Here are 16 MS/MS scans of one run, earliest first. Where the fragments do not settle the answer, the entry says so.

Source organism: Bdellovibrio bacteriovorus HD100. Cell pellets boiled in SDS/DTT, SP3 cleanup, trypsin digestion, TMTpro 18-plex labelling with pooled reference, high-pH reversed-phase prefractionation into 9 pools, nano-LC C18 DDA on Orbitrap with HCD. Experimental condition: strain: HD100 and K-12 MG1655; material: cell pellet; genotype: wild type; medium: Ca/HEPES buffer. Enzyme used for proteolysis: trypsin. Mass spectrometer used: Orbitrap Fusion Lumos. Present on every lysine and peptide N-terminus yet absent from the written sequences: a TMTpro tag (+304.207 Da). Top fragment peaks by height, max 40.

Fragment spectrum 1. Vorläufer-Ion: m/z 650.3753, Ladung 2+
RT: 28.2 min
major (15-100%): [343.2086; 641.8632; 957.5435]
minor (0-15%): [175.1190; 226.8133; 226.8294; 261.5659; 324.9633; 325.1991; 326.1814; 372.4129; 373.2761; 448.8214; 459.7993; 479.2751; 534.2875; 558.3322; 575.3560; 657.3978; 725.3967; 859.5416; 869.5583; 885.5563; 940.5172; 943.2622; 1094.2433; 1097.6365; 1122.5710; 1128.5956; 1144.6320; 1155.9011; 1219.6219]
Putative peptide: unidentified

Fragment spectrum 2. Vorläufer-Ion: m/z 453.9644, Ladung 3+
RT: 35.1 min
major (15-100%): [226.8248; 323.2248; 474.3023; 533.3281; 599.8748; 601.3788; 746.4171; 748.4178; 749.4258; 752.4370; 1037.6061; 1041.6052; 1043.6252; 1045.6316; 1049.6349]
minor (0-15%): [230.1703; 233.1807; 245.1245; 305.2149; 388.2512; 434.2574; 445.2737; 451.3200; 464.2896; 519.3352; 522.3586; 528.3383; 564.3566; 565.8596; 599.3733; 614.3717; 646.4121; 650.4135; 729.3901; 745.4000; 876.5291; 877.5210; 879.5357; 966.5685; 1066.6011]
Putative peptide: unknown

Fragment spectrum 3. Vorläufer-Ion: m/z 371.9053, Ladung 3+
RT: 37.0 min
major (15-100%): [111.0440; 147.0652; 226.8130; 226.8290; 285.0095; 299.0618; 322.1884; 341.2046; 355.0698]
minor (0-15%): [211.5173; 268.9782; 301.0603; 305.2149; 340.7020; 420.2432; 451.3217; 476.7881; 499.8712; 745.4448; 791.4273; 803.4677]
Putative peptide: no peptide assigned

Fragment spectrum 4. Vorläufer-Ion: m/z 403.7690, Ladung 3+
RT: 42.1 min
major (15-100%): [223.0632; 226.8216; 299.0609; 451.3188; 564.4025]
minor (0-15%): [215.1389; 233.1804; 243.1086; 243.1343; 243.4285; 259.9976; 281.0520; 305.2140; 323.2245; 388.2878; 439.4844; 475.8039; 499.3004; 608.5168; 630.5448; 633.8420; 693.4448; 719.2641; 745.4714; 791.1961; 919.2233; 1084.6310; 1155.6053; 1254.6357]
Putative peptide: unidentified

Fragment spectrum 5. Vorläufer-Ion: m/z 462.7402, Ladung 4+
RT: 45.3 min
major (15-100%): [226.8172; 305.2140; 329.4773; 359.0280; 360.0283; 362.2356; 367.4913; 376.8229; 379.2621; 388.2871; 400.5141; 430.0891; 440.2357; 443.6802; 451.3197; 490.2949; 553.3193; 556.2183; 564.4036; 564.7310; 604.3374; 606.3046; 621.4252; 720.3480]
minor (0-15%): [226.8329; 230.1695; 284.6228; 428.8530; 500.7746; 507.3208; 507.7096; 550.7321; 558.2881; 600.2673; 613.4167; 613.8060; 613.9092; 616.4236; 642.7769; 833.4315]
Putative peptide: no peptide assigned
Some peaks fit a peptide that may have been co-isolated: DADNLLQHR [z=3] - y3 440.2357, y4 553.3193, b3 606.3046, b4 720.3480, b5 833.4315

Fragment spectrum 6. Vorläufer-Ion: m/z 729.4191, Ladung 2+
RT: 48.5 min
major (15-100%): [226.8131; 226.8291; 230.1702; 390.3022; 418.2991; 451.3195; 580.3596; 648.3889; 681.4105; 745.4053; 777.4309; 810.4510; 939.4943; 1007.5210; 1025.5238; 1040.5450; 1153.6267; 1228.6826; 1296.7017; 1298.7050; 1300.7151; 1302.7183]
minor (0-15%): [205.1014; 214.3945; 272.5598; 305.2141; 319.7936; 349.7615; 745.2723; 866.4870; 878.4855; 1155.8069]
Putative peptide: LTEETEK
Confidence: 95%
Calculated monoisotopic mass: 1456.8270 Da; Mass error: -2.3 ppm; Bonds covered: 6 of 6; Order taken from the database: none
Peak identities:
- tag ion, 305.2141
- a1, 390.3022
- b1, 418.2991
- y1, 451.3195
- y2, 580.3596
- b3, 648.3889
- y3, 681.4105
- b4, 777.4309
- y4, 810.4510
- b5, 878.4855
- y5, 939.4943
- b6, 1007.5210
- y6, 1040.5450

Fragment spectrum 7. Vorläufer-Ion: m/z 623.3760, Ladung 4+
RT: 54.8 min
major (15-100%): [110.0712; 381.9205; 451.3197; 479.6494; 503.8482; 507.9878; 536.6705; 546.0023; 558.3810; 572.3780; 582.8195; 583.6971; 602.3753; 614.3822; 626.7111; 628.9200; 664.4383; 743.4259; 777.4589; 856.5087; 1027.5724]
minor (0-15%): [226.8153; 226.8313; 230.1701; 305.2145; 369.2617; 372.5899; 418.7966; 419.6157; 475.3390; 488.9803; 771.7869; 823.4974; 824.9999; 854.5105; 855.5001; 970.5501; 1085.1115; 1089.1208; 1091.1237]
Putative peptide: not identified

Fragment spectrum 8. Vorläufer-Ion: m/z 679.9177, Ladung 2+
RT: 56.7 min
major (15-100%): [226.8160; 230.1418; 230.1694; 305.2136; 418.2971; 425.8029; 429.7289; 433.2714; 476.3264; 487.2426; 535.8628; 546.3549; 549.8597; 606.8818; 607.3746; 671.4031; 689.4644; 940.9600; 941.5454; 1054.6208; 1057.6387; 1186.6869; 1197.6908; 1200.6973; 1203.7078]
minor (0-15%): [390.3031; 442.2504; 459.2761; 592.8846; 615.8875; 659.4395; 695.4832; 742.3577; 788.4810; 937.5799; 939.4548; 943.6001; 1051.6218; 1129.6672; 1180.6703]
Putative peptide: none found

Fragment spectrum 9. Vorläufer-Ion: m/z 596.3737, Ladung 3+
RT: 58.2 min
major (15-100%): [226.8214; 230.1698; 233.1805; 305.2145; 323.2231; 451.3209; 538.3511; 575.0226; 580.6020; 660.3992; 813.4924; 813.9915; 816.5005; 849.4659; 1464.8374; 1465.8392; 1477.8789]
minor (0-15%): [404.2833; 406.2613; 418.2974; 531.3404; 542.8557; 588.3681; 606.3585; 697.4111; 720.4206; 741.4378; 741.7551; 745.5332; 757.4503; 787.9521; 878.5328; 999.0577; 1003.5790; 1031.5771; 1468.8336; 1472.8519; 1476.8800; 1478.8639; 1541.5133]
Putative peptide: no confident match

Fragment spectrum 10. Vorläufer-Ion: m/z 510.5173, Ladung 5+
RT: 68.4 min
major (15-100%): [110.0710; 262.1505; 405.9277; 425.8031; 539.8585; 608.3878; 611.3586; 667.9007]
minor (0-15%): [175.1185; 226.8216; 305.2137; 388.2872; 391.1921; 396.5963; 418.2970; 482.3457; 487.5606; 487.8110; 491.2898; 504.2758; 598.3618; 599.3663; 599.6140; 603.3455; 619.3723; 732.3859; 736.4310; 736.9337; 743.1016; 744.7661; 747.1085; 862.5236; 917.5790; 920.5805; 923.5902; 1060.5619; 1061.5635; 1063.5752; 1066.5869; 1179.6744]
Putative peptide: no confident match

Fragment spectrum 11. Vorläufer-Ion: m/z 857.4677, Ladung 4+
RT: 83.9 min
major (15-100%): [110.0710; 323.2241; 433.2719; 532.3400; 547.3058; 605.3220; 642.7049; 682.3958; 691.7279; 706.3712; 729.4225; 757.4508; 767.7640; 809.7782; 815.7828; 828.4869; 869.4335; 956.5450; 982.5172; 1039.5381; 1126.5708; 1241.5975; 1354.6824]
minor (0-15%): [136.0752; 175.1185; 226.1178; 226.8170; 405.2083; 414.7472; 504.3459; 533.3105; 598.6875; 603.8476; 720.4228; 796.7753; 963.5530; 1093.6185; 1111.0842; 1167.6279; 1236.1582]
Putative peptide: no confident match

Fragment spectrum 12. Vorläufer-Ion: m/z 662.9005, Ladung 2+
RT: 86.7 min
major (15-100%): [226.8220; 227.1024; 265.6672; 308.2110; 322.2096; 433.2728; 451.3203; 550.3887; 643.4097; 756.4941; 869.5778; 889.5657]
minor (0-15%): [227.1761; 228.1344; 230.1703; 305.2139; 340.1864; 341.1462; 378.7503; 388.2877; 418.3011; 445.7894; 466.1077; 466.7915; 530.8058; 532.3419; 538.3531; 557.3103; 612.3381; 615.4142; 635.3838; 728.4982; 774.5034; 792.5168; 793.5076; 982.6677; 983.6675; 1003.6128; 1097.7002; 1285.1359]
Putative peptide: not identified
Some peaks fit a peptide that may have been co-isolated: QPLILINPEIVK [z=3] - y1 451.3203, y2 550.3887, b3 643.4097, b4 756.4941, y4 792.5168, b5 869.5778, y5 889.5657, b6 982.6677, y6 1003.6128

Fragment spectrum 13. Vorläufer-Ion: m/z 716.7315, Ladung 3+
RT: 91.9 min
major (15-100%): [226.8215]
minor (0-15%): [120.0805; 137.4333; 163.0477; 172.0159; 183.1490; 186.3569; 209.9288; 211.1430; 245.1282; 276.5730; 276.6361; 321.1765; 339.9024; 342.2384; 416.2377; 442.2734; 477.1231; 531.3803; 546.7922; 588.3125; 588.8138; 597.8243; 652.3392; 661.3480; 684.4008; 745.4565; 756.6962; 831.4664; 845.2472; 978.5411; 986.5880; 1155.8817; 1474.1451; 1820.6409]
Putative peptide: no reliable match

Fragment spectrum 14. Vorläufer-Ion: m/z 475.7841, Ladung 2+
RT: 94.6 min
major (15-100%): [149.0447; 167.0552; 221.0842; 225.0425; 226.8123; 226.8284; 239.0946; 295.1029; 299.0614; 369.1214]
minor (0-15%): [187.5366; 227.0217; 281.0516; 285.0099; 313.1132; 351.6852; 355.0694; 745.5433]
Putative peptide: not identified

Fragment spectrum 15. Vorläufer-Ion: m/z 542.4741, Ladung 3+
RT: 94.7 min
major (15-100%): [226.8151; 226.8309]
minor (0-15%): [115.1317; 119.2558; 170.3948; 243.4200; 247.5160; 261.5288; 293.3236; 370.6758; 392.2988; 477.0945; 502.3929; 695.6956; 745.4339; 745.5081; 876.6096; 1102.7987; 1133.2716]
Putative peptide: not identified

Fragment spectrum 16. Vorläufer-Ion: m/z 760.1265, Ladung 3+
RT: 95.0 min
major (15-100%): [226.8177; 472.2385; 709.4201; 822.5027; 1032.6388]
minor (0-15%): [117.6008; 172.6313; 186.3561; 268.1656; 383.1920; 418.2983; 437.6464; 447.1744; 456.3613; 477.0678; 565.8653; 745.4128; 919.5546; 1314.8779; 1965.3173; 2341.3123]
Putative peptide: no reliable match